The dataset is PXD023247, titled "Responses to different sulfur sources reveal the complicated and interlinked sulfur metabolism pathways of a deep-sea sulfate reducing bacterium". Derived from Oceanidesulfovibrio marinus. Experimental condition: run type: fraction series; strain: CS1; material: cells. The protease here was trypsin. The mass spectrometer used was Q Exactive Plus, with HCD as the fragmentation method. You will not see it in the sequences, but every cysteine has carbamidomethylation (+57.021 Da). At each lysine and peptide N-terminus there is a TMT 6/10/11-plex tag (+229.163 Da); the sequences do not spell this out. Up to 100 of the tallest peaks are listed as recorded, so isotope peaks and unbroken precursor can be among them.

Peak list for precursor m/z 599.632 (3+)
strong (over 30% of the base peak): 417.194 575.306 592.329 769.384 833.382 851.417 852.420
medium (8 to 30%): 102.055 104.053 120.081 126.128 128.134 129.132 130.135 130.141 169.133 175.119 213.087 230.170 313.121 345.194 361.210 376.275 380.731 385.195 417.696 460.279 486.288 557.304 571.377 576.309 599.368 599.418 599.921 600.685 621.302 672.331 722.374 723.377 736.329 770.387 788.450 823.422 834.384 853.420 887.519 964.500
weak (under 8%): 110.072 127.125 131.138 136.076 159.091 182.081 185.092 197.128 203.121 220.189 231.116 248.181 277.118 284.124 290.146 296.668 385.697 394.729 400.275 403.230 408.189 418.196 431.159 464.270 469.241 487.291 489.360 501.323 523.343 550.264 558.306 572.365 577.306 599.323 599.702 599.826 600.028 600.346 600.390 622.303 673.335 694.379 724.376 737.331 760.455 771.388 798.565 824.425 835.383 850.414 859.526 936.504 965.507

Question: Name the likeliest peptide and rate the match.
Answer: {"MVDFEIPDAM[+15.9949]LDR": "99%"}

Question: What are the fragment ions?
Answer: [(102.055, "E immonium"), (104.053, "M immonium"), (120.081, "F immonium"), (126.128, "reporter ion"), (127.125, "reporter ion"), (128.134, "reporter ion"), (129.132, "reporter ion"), (130.135, "reporter ion"), (130.141, "reporter ion"), (131.138, "reporter ion"), (175.119, "y1"), (185.092, "int. PD-CO"), (213.087, "int. PD"), (230.170, "whole tag"), (277.118, "int. FE"), (284.124, "int. PDA"), (290.146, "y2"), (361.210, "b1"), (385.195, "y7-CH4SO++"), (385.697, "y7-CH4SO++ isotope"), (403.230, "y3"), (408.189, "y7-H2O++"), (417.194, "y7++"), (417.696, "y7++ isotope"), (418.196, "y7++ 2nd isotope"), (431.159, "int. PDAM[+15.9949]"), (460.279, "b2"), (550.264, "y4"), (557.304, "y5-CH4SO"), (558.306, "y5-CH4SO isotope"), (575.306, "b3"), (576.309, "b3 isotope"), (621.302, "y5"), (622.303, "y5 isotope"), (672.331, "y6-CH4SO"), (673.335, "y6-CH4SO isotope"), (694.379, "a4"), (722.374, "b4"), (723.377, "b4 isotope"), (724.376, "b4 2nd isotope"), (736.329, "y6"), (737.331, "y6 isotope"), (769.384, "y7-CH4SO"), (770.387, "y7-CH4SO isotope"), (771.388, "y7-CH4SO 2nd isotope"), (823.422, "a5"), (824.425, "a5 isotope"), (833.382, "y7"), (834.384, "y7 isotope"), (835.383, "y7 2nd isotope"), (851.417, "b5"), (852.420, "b5 isotope"), (853.420, "b5 2nd isotope"), (936.504, "a6"), (964.500, "b6"), (965.507, "b6 isotope")]